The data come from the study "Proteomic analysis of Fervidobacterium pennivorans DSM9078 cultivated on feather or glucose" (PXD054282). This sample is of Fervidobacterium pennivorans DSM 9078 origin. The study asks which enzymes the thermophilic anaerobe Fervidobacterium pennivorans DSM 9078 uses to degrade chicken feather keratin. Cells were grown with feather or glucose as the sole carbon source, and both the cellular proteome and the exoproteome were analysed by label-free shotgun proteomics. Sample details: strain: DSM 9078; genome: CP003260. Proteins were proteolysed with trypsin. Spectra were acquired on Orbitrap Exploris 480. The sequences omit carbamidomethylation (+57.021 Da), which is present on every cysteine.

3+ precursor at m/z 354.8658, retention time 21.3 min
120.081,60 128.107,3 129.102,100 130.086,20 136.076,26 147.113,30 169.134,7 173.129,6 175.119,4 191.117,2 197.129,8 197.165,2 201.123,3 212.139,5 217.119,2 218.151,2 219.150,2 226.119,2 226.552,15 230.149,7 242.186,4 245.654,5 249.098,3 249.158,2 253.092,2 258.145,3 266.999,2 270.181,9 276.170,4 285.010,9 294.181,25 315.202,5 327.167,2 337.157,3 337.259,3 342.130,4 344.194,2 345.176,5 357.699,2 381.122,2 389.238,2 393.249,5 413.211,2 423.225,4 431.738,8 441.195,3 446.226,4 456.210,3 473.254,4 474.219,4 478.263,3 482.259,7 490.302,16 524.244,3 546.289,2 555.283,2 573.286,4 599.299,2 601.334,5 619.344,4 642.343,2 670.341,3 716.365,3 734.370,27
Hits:
#1 VTKDEPVFK - 99%
PTMs: none | Formula: C49H79N11O15 | Intensity explained: 73% | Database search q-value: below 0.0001 | Protein match: 3-hydroxyacyl-[acyl-carrier-protein] dehydratase (Ferpe_0890, H9UBV9) | Taxon: Fervidobacterium pennivorans | Neutral mass: 1061.576 Da | Residues whose order the peaks leave open: none
Identified fragments: y1+ 147.113, y2+ 294.181, y3+ 393.249, y3++ 197.129, y4+ 490.302, y4++ 245.654, y5+ 619.344, y6+ 734.370, y7++ 431.738, y8++ 482.259, b2+ 201.123, b5+ 573.286, b6+ 670.341, y1-H2O+ 129.102, y1-NH3+ 130.086, y2-H2O+ 276.170, y5-H2O+ 601.334, y6-H2O+ 716.365, y7-NH3++ 423.225, y8-H2O++ 473.254, a2+ 173.129, a6+ 642.343, internal TK-H2O 212.139, internal TK 230.149, internal TKD-H2O 327.167, internal DEP 342.130, internal PVF 344.194, internal TKD 345.176, internal DEPV 441.195, internal TKDE 474.219, F immonium 120.081